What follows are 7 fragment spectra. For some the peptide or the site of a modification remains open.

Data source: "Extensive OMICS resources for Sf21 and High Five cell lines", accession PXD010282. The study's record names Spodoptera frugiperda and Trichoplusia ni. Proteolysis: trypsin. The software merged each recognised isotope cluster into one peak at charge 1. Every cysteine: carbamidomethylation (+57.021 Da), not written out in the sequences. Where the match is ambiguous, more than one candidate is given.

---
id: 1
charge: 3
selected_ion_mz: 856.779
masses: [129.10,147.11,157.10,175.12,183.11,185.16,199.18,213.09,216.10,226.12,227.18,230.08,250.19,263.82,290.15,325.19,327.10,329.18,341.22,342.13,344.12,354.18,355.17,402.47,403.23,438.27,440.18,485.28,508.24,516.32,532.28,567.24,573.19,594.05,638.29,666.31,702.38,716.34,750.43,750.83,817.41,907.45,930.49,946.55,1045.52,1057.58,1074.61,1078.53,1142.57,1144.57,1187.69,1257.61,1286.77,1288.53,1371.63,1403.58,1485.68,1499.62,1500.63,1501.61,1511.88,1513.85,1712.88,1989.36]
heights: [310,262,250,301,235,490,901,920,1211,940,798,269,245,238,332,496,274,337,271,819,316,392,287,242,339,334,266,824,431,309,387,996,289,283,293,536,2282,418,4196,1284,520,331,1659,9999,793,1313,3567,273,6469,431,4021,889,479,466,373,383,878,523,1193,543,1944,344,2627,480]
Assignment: GVTNICAPDEPQVIQPVPHVLER (0.99)
What each peak is: y8 at 946.55, y6 at 750.43, y10 at 1187.69, y9 at 1074.61, y13 at 1511.88, y9-NH3 at 1057.58, internal TN at 216.10, internal PDEPQ at 567.24, internal PQ at 226.12, internal PD at 213.09, b5 at 485.28, internal PDE at 342.13, internal PDEPQV at 666.31, internal PQV at 325.19, y11 at 1286.77, b7 at 716.34, b4-H2O at 354.18, internal TNI at 329.18, internal PQVI at 438.27, a2 at 129.10, y4 at 516.32, y1 at 175.12, b4-NH3 at 355.17, internal QVI at 341.22, b2 at 157.10

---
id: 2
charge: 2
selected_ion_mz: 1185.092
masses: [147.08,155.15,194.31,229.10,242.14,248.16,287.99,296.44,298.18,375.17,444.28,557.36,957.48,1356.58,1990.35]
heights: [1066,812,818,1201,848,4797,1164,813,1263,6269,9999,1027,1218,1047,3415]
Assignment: SGNPTPDENHYLTVTWLPVTK (0.60); else other (0.40)
What each peak is: y4 at 444.28, y2 at 248.16, internal PVT at 298.18, y5 at 557.36

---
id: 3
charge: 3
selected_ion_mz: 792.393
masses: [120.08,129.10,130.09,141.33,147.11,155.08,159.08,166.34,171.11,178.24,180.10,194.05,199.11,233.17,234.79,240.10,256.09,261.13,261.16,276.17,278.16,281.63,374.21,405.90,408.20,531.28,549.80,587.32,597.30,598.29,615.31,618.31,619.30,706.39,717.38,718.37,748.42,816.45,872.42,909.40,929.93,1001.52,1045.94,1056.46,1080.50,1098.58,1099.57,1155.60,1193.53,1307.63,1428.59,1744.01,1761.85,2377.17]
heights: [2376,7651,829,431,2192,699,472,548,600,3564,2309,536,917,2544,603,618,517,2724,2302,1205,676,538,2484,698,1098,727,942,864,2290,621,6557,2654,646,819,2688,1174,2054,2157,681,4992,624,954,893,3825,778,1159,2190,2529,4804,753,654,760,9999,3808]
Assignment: IM[Oxidation]LFLGGPCSQGPGQVVNDELK (0.90)
What each peak is: y1-H2O at 129.10, b2 at 261.13, y6 at 717.38, y5 at 618.31, y11 at 1155.60, b3 at 374.21, F immonium at 120.08, y1 at 147.11, y7 at 816.45, b7 at 748.42, y10 at 1098.58, internal M[Oxidation]LF at 408.20, y9 at 1001.52, y10++ at 549.80, y1-NH3 at 130.09

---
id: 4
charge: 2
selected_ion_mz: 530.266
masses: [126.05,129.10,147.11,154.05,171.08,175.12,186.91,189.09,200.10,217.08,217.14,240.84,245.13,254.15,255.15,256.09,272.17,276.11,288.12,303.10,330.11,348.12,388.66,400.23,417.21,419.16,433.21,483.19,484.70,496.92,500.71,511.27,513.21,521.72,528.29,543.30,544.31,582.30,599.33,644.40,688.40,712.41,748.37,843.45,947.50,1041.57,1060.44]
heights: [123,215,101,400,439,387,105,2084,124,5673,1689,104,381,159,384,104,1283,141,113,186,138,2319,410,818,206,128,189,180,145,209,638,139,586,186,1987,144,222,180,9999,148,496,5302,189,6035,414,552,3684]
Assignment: SEMIAQQPR (0.99)
What each peak is: y5 at 599.33, y7 at 843.45, b2 at 217.08, y6 at 712.41, b3 at 348.12, a2 at 189.09, y4 at 528.29, internal MI-CO at 217.14, y2 at 272.17, y3 at 400.23, y1 at 175.12, y2-NH3 at 255.15, internal MI at 245.13, y5-NH3 at 582.30, y4-NH3 at 511.27, b3-H2O at 330.11, internal AQ at 200.10

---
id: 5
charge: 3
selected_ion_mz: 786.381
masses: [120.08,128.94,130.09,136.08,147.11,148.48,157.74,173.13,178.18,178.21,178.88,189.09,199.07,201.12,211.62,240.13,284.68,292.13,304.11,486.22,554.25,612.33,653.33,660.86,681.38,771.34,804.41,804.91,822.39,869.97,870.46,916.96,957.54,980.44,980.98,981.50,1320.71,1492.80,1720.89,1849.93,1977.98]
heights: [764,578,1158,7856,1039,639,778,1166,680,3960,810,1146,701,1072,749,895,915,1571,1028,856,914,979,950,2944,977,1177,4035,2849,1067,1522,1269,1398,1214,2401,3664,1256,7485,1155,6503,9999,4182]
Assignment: DTYQELTLARQQLQDDYEK (0.90)
What each peak is: y15 at 1849.93, Y immonium at 136.08, y14 at 1720.89, y16 at 1977.98, y13++ at 804.41, y16-NH3++ at 980.98, internal YQ at 292.13, y15-NH3++ at 916.96, y1-NH3 at 130.09, a2 at 189.09, y1 at 147.11, y4 at 554.25, b2-H2O at 199.07

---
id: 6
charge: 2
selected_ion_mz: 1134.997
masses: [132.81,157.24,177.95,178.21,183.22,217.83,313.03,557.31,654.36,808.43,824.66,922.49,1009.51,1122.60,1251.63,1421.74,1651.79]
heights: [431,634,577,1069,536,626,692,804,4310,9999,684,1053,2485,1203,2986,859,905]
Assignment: GADGDDSDDGIELSNPGPPPSTR (0.90)
What each peak is: y8 at 808.43, y6 at 654.36, y12 at 1251.63, y10 at 1009.51, y11 at 1122.60, y9 at 922.49, y16 at 1651.79, y14 at 1421.74, y5 at 557.31

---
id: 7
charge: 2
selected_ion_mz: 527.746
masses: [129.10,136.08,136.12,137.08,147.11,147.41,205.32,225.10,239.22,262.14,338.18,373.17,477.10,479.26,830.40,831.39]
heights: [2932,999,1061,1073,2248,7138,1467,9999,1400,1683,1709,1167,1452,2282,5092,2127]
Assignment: SHLYYEDK (0.99)
What each peak is: b2 at 225.10, y6 at 830.40, y1-H2O at 129.10, y1 at 147.11, b3 at 338.18, y2 at 262.14, y3-H2O at 373.17, Y immonium at 136.08